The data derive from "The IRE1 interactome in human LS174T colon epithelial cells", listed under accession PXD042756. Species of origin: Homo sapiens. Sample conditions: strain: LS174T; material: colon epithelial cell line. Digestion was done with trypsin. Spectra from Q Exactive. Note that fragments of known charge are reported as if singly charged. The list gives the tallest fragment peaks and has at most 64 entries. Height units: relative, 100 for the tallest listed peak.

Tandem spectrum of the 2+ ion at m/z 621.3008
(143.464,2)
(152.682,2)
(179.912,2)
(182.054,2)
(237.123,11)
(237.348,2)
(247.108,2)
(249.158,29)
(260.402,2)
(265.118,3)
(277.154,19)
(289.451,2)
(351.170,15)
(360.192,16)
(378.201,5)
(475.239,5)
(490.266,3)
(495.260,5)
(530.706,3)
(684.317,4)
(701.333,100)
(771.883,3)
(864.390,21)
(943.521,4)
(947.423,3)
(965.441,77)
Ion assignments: y5+ = 701.33, y7+ = 965.44, a2+ = 249.16, y6+ = 864.39, b2+ = 277.15, b3-H2O+ = 360.19, y5++ = 351.17, internal YT-CO = 237.12, b3+ = 378.20, y3+ = 475.24, internal YT = 265.12, y7-H2O+ = 947.42, internal YT-H2O = 247.11
Potential peptides:
  LYTYPENWR (secure, 99%)
Mods: none
Molecular formula: C59H80N14O16
Mass error: -0.5 ppm
Matched intensity: 90%
Bonds covered: 4 of 8
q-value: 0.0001
From protein: Elongation factor 1-gamma (EEF1G, P26641)
Location: 6-14
Protein's organism: Homo sapiens
Order taken from the database: L1-Y2, P5-E6, N7-R9